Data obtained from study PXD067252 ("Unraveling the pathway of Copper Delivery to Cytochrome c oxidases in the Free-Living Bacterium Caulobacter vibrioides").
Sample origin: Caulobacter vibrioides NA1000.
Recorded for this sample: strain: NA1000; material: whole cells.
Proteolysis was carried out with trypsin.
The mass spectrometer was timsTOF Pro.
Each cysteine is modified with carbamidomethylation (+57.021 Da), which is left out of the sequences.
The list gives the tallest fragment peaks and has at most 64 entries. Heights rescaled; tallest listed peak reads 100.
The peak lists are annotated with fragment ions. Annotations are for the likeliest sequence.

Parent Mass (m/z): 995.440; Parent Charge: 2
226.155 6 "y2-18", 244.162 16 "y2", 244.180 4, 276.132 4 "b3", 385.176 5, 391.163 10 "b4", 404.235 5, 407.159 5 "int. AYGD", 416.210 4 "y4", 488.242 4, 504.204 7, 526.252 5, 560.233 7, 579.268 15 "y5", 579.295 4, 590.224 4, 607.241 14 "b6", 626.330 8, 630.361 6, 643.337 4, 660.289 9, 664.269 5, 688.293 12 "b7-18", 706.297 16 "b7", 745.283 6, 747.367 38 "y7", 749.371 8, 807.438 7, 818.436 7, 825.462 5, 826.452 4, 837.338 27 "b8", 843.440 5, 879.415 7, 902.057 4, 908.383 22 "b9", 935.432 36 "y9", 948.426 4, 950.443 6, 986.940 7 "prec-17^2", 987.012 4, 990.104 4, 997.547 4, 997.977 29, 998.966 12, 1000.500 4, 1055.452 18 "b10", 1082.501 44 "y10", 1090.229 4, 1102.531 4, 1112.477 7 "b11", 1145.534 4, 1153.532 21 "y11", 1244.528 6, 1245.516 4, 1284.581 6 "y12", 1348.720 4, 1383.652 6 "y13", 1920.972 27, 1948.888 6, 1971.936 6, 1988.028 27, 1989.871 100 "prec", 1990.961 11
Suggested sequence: FGADSEVMAFGMPAYGDPK (confidence 99%)
Modified residues: none | Calculated mass: 1988.8648 Da | Intensity explained: 59% | Protein's organism: Caulobacter vibrioides | Measured neutral mass: 1988.865 Da